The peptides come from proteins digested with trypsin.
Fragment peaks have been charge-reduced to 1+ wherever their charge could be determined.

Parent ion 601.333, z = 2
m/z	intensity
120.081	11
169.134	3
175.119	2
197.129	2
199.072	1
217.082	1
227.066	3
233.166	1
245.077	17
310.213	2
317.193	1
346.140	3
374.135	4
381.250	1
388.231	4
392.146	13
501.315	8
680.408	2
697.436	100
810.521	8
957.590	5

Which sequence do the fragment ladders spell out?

Neutral mass 1200.651 Da (precursor m/z 601.333, 2+).

The y series goes from the C-terminus, and its starting value is water plus a proton (19.018):
y1 175.119: +156.101 = R
y3 317.193: +142.074 = maybe A + A
y4 388.231: +71.038 = A
y5 501.315: +113.084 = L/I
y7 697.436: +196.121 = perhaps P + V (order unknown)
y8 810.521: +113.085 = L/I
y9 957.590: +147.069 = F
From the end of the y ladder to the whole peptide (MH+): 244.07 = perhaps D + E, or M(+15.99) + P (order unknown)

b ladder, read from the N-terminal end, beginning with a proton (1.007):
b2 245.077: +244.070 = perhaps D + E, or M(+15.99) + P (order unknown)
b3 392.146: +147.069 = F

The steps fix (244.070 Da)FL(196.121 Da)LA(142.074 Da)R, where a mass stands for residues that they leave open. Mass does not tell L from I, so L stands for either.

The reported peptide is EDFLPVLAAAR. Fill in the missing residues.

244.070 Da is ED, whose residues add up to 244.070.
196.121 Da is PV, whose residues add up to 196.121.
142.074 Da is AA, whose residues add up to 142.074.
Total: 1200.650 Da calculated, 1200.651 Da from the precursor.

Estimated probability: 0.99
Peak labels:
| m/z | ion |
|---|---|
| 175.119 | y1 |
| 317.193 | y3 |
| 388.231 | y4 |
| 501.315 | y5 |
| 697.436 | y7 |
| 810.521 | y8 |
| 957.590 | y9 |
| 245.077 | b2 |
| 392.146 | b3 |
| 680.408 | y7-NH3 |
| 227.066 | b2-H2O |
| 374.135 | b3-H2O |
| 217.082 | a2 |
| 169.134 | int(PV-CO) |
| 197.129 | int(PV) |
| 310.213 | int(LPV) |
| 381.250 | int(PVLA) |
| 120.081 | imm. F |